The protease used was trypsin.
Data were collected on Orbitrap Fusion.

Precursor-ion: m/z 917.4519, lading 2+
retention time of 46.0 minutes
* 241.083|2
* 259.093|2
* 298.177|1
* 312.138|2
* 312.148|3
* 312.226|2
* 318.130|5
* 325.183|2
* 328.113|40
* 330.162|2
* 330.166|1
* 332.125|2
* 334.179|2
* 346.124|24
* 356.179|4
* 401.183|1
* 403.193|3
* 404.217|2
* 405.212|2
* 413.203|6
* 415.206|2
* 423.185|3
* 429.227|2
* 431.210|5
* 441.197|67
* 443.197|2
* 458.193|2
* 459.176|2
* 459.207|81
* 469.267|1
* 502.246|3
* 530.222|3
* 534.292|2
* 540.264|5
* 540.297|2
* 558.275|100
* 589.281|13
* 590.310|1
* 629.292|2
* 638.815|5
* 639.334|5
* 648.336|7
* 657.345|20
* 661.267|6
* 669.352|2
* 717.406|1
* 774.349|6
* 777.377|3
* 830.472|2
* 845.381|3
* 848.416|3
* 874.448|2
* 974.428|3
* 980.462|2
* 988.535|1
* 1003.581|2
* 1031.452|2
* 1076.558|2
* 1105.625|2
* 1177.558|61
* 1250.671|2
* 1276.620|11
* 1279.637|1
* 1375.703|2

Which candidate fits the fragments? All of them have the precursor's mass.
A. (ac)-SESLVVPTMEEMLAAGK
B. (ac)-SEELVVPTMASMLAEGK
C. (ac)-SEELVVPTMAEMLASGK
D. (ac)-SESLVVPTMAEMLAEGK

D = (ac)-SESLVVPTMAEMLAEGK. Matched b and y ions stand at 11 for A, 3 for B, 1 for C and 14 for D.

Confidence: confident
Peak assignments:
404.217 y4
648.336 y6
777.377 y7
848.416 y8
1177.558 y11
589.281 y11^2
1276.620 y12
638.815 y12^2
1375.703 y13
259.093 b2
346.124 b3
459.207 b4
558.275 b5
657.345 b6
241.083 b2-H2O
328.113 b3-H2O
441.197 b4-H2O
540.264 b5-H2O
639.334 b6-H2O
318.130 a3
431.210 a4
298.177 internal VPT
312.226 internal LVV
330.166 internal ESL
332.125 internal MAE
401.183 internal PTMA
661.267 internal PTMAEM